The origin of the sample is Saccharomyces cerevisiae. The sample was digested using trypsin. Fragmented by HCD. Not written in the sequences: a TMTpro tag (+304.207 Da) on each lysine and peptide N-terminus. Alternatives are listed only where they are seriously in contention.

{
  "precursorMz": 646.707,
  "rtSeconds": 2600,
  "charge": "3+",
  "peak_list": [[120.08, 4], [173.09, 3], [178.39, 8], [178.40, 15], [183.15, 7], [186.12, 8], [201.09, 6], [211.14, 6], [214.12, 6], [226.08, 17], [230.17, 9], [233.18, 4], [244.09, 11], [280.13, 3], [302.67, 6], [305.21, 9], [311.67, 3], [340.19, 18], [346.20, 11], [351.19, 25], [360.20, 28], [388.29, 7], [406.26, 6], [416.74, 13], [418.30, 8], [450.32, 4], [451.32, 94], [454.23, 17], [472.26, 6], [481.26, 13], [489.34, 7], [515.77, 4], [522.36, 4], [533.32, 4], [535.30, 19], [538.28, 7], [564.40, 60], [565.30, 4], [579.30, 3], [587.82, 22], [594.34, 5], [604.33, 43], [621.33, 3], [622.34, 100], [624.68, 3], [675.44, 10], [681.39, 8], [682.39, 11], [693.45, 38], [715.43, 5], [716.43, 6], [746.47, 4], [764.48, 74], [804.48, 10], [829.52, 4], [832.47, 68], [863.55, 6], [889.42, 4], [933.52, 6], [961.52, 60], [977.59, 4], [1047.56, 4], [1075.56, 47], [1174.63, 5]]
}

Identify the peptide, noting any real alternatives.
1. TESPLENVAELK | firm, 99%

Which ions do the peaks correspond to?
[(173.09, "internal AE-CO"), (183.15, "internal PL-CO"), (186.12, "internal NV-CO"), (201.09, "internal AE"), (211.14, "internal PL"), (214.12, "internal NV"), (226.08, "internal EN-H2O"), (244.09, "internal EN"), (305.21, "tag ion"), (340.19, "internal PLE"), (406.26, "b1"), (451.32, "y1"), (454.23, "internal PLEN"), (535.30, "b2"), (564.40, "y2"), (594.34, "a3"), (604.33, "b3-H2O"), (622.34, "b3"), (675.44, "y3-H2O"), (693.45, "y3"), (746.47, "y4-H2O"), (764.48, "y4"), (804.48, "a5"), (832.47, "b5"), (863.55, "y5"), (933.52, "a6"), (961.52, "b6"), (977.59, "y6"), (1047.56, "a7"), (1075.56, "b7"), (1174.63, "b8")]